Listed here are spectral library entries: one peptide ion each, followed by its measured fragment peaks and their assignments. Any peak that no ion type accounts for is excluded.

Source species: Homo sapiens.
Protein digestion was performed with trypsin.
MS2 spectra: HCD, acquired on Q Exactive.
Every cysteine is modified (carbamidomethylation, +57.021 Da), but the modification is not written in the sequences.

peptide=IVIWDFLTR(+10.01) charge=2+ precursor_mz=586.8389
120.081	79	immonium F
159.091	114	immonium W
185.128	167	y1
185.165	999	a2
197.128	13	internal LT-H2O
213.159	638	b2
215.139	12	internal LT
233.164	14	internal FL-CO
235.108	16	internal DF-CO
261.160	17	internal FL
263.103	26	internal DF
272.175	91	internal IW-CO
286.174	42	y2
300.170	44	internal IW
302.112	54	internal WD
326.243	26	b3
376.187	20	internal DFL
399.257	42	y3
415.197	66	internal IWD
415.706	38	y6-NH3^2+
449.181	43	internal WDF
546.326	475	y4
562.266	21	internal IWDF
644.324	11	y5-NH3
661.352	375	y5
847.432	617	y6
942.497	18	y7-H2O
960.515	678	y7
1059.583	105	y8
Confidence in the match: 99%